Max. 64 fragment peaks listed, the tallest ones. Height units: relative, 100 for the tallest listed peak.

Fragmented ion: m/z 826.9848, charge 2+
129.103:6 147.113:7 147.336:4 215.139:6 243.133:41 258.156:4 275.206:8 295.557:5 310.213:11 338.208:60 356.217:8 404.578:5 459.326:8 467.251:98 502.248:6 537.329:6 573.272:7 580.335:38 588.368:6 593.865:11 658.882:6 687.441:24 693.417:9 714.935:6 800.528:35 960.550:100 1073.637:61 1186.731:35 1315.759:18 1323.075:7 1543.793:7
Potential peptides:
1. [Gln->pyro-Glu]-QIIELLC[Carbamidomethyl]IVEALKK, probability 99%
Formula: C76H133N17O21S
Calculated monoisotopic mass: 1651.9583 Da
Precursor mass error: -1.9 ppm
Explained intensity: 92%
Protein: CD2-associated protein (CD2AP, Q9Y5K6)
Organism: Homo sapiens
Peak labels: y1-H2O 129.103, y1 147.113, int(IE-CO) 215.139, int(IE) 243.133, y2 275.206, a3 310.213, b3 338.208, int(IIE) 356.217, y4 459.326, b4 467.251, y9 2+ 537.329, b5 580.335, y5 588.368, y10 2+ 593.865, y6 687.441, b6 693.417, y12 2+ 714.935, y7 800.528, y8 960.550, y9 1073.637, y10 1186.731, y11 1315.759

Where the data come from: Organism: Homo sapiens. Recorded for this sample: run type: fraction series; strain: Hep3B; material: cells; health: hepatocellular carcinoma; method: Q Exactive, data-dependent LC-MS/MS; fraction: fraction 22. The fragmentation method was HCD.